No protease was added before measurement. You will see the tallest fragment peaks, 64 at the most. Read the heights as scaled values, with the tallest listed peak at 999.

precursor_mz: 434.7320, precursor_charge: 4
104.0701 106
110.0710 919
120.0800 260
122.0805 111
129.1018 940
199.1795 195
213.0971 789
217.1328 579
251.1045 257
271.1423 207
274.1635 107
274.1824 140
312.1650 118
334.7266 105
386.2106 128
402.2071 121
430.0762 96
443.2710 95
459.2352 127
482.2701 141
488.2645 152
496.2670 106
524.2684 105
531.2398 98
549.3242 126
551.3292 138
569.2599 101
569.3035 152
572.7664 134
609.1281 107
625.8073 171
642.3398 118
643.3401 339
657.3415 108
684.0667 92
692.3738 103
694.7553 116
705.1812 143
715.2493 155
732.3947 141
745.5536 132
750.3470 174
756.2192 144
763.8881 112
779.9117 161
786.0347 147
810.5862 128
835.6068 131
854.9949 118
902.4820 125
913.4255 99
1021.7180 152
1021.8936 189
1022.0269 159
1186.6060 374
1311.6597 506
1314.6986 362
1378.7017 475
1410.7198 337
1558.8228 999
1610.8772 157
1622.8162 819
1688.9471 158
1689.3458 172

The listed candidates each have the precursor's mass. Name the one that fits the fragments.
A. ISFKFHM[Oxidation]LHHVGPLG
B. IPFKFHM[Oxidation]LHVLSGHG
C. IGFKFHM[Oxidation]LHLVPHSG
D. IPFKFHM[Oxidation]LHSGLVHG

Answer D: IPFKFHM[Oxidation]LHSGLVHG. Matches (b and y ions) = 1 for A, 6 for B, 1 for C and 9 for D.

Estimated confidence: almost certain
Fragment ions: 213.0971 y2, 312.1650 y3, 482.2701 y5, 569.3035 y6, 625.8073 y11²⁺, 1378.7017 y12, 1622.8162 y14, 459.2352 b7²⁺, 1311.6597 b11, 902.4820 y9-CH4SO, 1186.6060 y11-CH4SO, 1314.6986 y12-CH4SO, 1558.8228 y14-CH4SO, 110.0710 immonium H, 120.0800 immonium F